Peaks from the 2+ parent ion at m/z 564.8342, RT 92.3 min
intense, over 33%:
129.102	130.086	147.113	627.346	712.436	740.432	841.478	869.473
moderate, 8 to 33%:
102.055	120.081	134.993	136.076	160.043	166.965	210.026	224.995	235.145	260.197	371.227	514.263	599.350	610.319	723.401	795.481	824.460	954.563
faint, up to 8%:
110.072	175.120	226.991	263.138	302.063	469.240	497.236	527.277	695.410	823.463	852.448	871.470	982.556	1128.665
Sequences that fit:
1. RDT[+27.9949]LLLELK	likely
2. [+27.9949]-RDTLLLELK	unlikely
Ions assigned under the best match:
102.055  immonium E
129.102  y1-H2O
130.086  y1-NH3
147.113  y1
260.197  y2
371.227  y3-H2O
497.236  b4-NH3
514.263  b4
599.350  a5
610.319  b5-NH3
627.346  b5
712.436  a6
723.401  b6-NH3
740.432  b6
841.478  a7
852.448  b7-NH3
869.473  b7
954.563  a8
982.556  b8
1128.665  prec

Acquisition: The protein sample was treated with trypsin for digestion. Spectra were acquired on Q Exactive HF.